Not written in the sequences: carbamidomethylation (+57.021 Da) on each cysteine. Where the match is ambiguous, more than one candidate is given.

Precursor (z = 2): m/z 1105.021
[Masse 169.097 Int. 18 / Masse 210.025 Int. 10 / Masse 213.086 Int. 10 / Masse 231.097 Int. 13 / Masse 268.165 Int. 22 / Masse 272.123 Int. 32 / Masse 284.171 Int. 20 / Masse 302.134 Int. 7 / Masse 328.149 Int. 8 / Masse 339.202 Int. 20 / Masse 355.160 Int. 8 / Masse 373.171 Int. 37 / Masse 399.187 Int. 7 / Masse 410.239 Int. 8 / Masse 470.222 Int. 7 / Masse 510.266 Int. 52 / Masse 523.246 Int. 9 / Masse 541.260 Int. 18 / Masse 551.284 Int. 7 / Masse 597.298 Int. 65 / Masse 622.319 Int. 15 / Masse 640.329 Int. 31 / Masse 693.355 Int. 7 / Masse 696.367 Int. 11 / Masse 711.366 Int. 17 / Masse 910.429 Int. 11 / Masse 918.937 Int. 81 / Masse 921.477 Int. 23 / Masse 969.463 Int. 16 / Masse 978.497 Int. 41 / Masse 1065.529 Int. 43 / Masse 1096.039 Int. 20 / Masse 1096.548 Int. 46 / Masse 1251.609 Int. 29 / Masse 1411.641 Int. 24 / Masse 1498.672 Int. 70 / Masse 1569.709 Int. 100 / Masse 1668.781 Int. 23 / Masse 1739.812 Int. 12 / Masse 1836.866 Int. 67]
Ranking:
  AAETPAVASCWSGPQVSPEHK: very strong, 99%
Modifications: only the fixed ones | Molecular formula: C95H145N27O32S | Calculated monoisotopic mass: 2208.0270 Da | Bond coverage: 15 of 20 | Protein: Serine/arginine repetitive matrix protein 2 (Srrm2, Q8BTI8) | Location: 1253-1273 | Organism: Mus musculus | Residues whose order the peaks leave open: A1-E3, P14-Q15, P18-E19, H20-K21
Fragment assignments:
- y14, 1569.71
- y17++, 918.94
- y13, 1498.67
- y17, 1836.87
- y5, 597.30
- y4, 510.27
- y10, 1065.53
- y9, 978.50
- b4, 373.17
- b3, 272.12
- b7, 640.33
- y11, 1251.61
- y12, 1411.64
- y15, 1668.78
- y8, 921.48
- int(PAV), 268.17
- int(PAVA), 339.20
- y2, 284.17
- b6, 541.26
- int(PA), 169.10
- b8, 711.37
- y18++, 969.46
- b7-H2O, 622.32
- int(ET), 231.10
- y16, 1739.81
- y6, 696.37
- y17-NH3++, 910.43
- int(ET-H2O), 213.09
- b6-H2O, 523.25
- b4-H2O, 355.16
- int(ETP), 328.15
- int(AETP), 399.19
- b8-H2O, 693.36
- b5, 470.22
- int(AET), 302.13

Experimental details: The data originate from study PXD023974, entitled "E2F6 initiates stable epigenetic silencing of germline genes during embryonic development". Sample: Mus musculus. The sample: strain: E14TG2a embryonic stem cells; material: nuclear extract; genotype: control (no tagged E2F6); treatment: anti-HA immunoprecipitation. Instrument | Q Exactive Plus.